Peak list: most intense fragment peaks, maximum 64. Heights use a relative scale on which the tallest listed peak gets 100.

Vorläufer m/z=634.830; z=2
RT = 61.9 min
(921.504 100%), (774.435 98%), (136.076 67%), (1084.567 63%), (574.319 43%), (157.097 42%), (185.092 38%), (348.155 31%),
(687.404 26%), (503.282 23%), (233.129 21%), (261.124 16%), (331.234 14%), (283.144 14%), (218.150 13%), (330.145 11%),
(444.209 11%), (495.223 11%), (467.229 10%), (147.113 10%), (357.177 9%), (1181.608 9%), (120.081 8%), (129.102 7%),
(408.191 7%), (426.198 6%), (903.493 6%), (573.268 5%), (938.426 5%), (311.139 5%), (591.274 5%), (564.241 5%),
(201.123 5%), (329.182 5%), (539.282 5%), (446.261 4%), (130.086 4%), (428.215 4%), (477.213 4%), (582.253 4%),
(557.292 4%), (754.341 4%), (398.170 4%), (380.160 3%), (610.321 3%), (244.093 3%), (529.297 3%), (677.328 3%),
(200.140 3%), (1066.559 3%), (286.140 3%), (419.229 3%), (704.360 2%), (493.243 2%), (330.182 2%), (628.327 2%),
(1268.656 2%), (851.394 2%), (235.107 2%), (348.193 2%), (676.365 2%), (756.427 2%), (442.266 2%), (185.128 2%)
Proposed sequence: SPYFSIAGDIAK
Confidence in the match: 99%
Modified residues: none; Formula: C59H89N13O18; Calculated mass: 1267.6449 Da; Bonds covered: 10 of 11; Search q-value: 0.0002; Observed mass: 1267.645 Da; Peptide ends: one end was not made by the enzyme
Fragment assignments:
y9+: 921.504
y8+: 774.435
immonium Y: 136.076
y10+: 1084.567
y6+: 574.319
a2+: 157.097
b2+: 185.092
b3+: 348.155
y7+: 687.404
y5+: 503.282
internal PY-CO: 233.129
internal PY: 261.124
y3+: 331.234
internal YF-CO: 283.144
y2+: 218.150
b3-H2O+: 330.145
b4+: 495.223
a4+: 467.229
y1+: 147.113
internal IAGD: 357.177
immonium F: 120.081
y1-H2O+: 129.102
internal PYF: 408.191
y9-H2O+: 903.493
b9+: 938.426
internal YF: 311.139
b5-H2O+: 564.241
y2-NH3+: 201.123
internal SIAG: 329.182
y4+: 446.261
y1-NH3+: 130.086
b4-H2O+: 477.213
b5+: 582.253
y6-NH3+: 557.292
internal YFS: 398.170
internal YFS-H2O: 380.160
internal AGD: 244.093
b6-H2O+: 677.328
y2-H2O+: 200.140
y10-H2O+: 1066.559
internal GDI: 286.140
internal FSIA: 419.229
internal FSI-H2O: 330.182
precursor+: 1268.656
internal FS: 235.107
internal FSI: 348.193
y8-H2O+: 756.427
internal IA: 185.128

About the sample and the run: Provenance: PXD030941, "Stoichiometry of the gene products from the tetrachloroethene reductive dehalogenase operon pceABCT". Protease: trypsin. Spectrometer: Orbitrap Exploris 480.